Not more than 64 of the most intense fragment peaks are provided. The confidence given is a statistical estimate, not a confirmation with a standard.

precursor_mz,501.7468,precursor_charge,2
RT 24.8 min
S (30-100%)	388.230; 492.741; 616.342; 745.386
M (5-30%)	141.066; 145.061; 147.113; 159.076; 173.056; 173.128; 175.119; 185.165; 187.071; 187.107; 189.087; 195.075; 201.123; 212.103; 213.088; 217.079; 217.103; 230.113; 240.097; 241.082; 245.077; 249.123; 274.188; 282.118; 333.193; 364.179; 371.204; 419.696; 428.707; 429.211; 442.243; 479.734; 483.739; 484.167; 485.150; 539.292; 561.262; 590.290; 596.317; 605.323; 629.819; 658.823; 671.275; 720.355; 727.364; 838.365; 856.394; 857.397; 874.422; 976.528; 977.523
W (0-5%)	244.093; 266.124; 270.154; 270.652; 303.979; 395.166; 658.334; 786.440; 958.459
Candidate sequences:
  QEEDINVR (confidence 0.99)
Formula: C40H67N13O17
Calculated mass: 1001.4778 Da
Intensity explained: 43%
Cleavages seen: 6 of 7
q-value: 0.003
Precursor neutral mass: 1001.479 Da
Order not fixed by the main ion series: D4-I5
Fragment assignments:
m/z 175.12: y1
m/z 230.11: a2
m/z 240.10: b2-H2O
m/z 241.08: b2-NH3
m/z 245.08: internal ED
m/z 274.19: y2
m/z 371.20: y3-NH3
m/z 388.23: y3
m/z 484.17: b4-H2O
m/z 485.15: b4-NH3
m/z 492.74: p-H2O^2+
m/z 616.34: y5
m/z 745.39: y6
m/z 857.40: y7-NH3
m/z 874.42: y7

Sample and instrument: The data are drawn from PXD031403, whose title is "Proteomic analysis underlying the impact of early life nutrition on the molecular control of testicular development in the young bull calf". The analysed material came from Bos taurus. The sample: material: testes parenchyma. The proteins underwent trypsin digestion. Acquired on Q Exactive with HCD.